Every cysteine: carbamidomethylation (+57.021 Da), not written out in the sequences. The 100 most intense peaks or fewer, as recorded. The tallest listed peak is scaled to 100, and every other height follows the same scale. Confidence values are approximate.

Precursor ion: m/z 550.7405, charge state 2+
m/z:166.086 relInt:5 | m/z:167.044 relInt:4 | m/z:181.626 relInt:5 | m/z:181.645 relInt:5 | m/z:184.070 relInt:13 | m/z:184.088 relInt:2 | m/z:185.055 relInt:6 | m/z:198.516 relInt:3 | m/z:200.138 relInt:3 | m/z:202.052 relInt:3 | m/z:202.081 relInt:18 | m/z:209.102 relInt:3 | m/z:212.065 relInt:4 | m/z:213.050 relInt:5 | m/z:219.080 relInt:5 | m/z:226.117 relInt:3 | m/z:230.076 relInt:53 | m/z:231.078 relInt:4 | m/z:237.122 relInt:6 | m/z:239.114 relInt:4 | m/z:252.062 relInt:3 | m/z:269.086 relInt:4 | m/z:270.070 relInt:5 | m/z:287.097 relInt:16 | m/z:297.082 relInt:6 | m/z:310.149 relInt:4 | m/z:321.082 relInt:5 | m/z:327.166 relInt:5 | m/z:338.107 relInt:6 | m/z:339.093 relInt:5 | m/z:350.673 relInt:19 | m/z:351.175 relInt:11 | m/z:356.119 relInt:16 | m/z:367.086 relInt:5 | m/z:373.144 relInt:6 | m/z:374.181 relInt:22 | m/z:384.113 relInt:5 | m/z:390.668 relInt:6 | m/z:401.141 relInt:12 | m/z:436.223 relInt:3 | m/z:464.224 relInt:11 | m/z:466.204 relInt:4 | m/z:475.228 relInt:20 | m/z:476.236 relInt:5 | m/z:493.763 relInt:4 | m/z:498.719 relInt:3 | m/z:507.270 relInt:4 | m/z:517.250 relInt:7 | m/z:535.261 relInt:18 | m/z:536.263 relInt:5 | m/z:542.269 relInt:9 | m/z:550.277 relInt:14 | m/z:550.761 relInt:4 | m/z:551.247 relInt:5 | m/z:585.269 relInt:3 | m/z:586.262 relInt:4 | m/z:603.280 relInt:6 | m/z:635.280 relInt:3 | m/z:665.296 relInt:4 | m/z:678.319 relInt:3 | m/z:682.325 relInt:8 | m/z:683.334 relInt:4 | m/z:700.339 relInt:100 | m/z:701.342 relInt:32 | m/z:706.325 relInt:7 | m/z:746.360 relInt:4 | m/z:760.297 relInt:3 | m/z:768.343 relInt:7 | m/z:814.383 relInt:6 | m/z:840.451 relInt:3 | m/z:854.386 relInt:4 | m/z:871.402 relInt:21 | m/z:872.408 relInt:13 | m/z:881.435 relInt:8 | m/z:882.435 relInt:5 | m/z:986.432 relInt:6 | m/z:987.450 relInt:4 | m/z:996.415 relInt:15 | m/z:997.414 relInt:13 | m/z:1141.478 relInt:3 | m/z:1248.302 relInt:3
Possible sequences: {"NDGNPQTHAF": "99%"}
Modifications: none | Chemical formula: C46H65N15O17 | From protein: Aconitate hydratase, mitochondrial (ACO1, P19414) | Residues: 477-486 | Protein's organism: Saccharomyces cerevisiae | Termini: one end was not made by the enzyme
Matched peaks: 166.086 = y1+, 237.122 = y2+, 374.181 = y3+, 475.228 = y4+, 603.280 = y5+, 700.339 = y6+, 350.673 = y6++, 814.383 = y7+, 871.402 = y8+, 986.432 = y9+, 230.076 = b2+, 287.097 = b3+, 401.141 = b4+, 585.269 = y5-H2O+, 586.262 = y5-NH3+, 682.325 = y6-H2O+, 212.065 = b2-H2O+, 213.050 = b2-NH3+, 269.086 = b3-H2O+, 270.070 = b3-NH3+, 384.113 = b4-NH3+, 202.081 = a2+, 373.144 = a4+, 209.102 = internal HA, 226.117 = internal PQ, 239.114 = internal TH, 310.149 = internal THA, 327.166 = internal PQT, 464.224 = internal PQTH, 535.261 = internal PQTHA, 231.078 = b2+ 13C, 351.175 = y6++ 13C, 476.236 = y4+ 13C, 536.263 = internal PQTHA 13C, 683.334 = y6-H2O+ 13C, 701.342 = y6+ 13C, 872.408 = y8+ 13C

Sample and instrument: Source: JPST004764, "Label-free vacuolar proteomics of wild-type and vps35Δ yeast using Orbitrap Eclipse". The biological source of the sample is Saccharomyces cerevisiae. The study asks which proteins, especially retromer cargoes, accumulate in the vacuole when the retromer subunit Vps35 is missing. Vacuoles were isolated from wild-type and vps35 deletion budding yeast grown to stationary phase and compared by label-free proteomics. Conditions of this sample: strain: BY4741; material: isolated vacuoles; genotype: wild type; time: stationary phase. The proteins had been digested by trypsin. Note that the data were acquired on Orbitrap Eclipse with HCD fragmentation.